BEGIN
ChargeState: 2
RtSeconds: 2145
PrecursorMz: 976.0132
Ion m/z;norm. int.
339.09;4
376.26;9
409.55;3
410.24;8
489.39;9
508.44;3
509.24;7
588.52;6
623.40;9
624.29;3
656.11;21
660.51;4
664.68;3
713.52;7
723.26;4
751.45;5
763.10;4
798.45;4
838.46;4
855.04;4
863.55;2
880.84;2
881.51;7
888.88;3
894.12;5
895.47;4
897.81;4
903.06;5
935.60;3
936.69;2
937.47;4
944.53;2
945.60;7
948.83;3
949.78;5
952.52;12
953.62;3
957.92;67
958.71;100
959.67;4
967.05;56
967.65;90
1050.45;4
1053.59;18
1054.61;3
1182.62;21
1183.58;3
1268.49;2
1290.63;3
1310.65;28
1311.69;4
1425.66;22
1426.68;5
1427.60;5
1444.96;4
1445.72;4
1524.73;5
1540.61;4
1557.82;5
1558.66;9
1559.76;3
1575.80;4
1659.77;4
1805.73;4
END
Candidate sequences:
* QNIAVDKETGGSYVITQK	99%
Chemical formula: C84H139N23O30
Monoisotopic mass: 1950.0058 Da
Explained intensity: 48%
Bond coverage: 13 of 17
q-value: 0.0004
Residues the ladder does not order: Q1-N2, S12-Y13, T16-K18
Explained peaks: b3-NH3 at 339.09; y3 at 376.26; b4-NH3 at 410.24; y4 at 489.39; b5-H2O at 508.44; b5-NH3 at 509.24; y5 at 588.52; b6-H2O at 623.40; y12^2 at 656.11; y13^2 at 713.52; y14^2 at 763.10; y15^2 at 798.45; y7 at 838.46; y16^2 at 855.04; b8-NH3 at 881.51; y8 at 895.47; y9-NH3 at 935.60; y9-NH3 M+1 at 936.69; y9 at 952.52; y9 M+1 at 953.62; p-H2O^2 at 967.05; y10 at 1053.59; y10 M+1 at 1054.61; y11 at 1182.62; y12 at 1310.65; y12 M+1 at 1311.69; y13 at 1425.66; y13 M+1 at 1426.68; b14-NH3 at 1445.72; y14 at 1524.73; b15-H2O at 1557.82; b15-NH3 at 1558.66; b15-NH3 M+1 at 1559.76; b15 at 1575.80; b16-NH3 at 1659.77

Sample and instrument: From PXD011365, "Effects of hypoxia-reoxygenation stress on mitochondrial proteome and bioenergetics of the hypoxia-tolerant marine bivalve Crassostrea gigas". This sample is of Magallana gigas origin. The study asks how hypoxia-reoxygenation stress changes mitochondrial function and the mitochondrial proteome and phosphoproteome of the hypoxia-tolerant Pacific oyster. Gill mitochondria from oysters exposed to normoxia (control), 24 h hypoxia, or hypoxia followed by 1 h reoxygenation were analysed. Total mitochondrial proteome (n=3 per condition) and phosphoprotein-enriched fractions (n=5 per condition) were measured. Digested with trypsin. Frag. method: CID. Fragment masses are of low resolution, good to about 0.5 m/z.